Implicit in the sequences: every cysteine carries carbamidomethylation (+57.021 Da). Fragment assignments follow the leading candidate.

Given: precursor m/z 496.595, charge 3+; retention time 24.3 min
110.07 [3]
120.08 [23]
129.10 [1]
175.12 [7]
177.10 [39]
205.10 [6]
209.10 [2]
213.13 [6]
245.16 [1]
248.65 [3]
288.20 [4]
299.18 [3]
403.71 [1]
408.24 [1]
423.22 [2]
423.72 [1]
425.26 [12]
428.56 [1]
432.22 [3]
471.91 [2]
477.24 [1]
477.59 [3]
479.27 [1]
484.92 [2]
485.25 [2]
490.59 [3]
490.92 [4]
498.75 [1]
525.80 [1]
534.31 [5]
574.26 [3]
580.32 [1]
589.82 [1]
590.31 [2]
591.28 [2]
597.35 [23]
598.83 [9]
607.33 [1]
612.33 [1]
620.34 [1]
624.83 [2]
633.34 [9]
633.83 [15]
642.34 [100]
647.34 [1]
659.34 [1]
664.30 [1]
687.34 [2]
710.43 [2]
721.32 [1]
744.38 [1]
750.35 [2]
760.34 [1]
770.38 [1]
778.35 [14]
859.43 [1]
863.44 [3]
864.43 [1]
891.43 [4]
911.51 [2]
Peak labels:
175.12 y1
288.20 y2
425.26 y3
213.13 y3 2+
248.65 y4 2+
597.35 y5
299.18 y5 2+
710.43 y6
911.51 y8
534.31 y9 2+
598.83 y10 2+
642.34 y11 2+
477.59 y12 3+
205.10 b2
664.30 b6
778.35 b7
891.43 b8
408.24 y3-NH3
479.27 y4-NH3
580.32 y5-NH3
525.80 y9-NH3 2+
589.82 y10-H2O 2+
590.31 y10-NH3 2+
633.34 y11-H2O 2+
633.83 y11-NH3 2+
760.34 b7-H2O
177.10 a2
750.35 a7
863.44 a8
490.59 p-H2O 3+
490.92 p-NH3 3+
209.10 internal-AH
110.07 imm H
120.08 imm F
Suggested sequence: GFSERSNLTAHLR
Confidence: 99%
PTMs: none | Monoisotopic mass: 1486.7641 Da | Matched intensity: 89% | Measured neutral mass: 1486.763 Da | Order taken from the database: none

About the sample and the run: The sample: run type: standard. The peptide ions were fragmented by HCD. Source: synthetic peptides.